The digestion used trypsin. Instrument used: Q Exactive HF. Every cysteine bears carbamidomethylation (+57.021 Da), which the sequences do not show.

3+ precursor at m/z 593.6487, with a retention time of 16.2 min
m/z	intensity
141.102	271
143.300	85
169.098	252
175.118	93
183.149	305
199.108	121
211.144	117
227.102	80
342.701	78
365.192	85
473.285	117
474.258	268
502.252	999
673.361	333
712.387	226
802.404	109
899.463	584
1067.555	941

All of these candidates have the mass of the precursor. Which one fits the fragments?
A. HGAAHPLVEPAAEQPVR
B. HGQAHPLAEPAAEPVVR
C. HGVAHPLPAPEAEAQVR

C - HGVAHPLPAPEAEAQVR. The number of matched b and y ions is 1 for A, 1 for B and 9 for C.

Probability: 0.99
Fragment matches:
175.118	y1+
473.285	y4+
673.361	y6+
802.404	y7+
899.463	y8+
1067.555	y10+
365.192	b4+
502.252	b5+
712.387	b7+
474.258	a5+
141.102	int. PA-CO
169.098	int. PA
183.149	int. PL-CO
199.108	int. PE-CO
211.144	int. PL
227.102	int. PE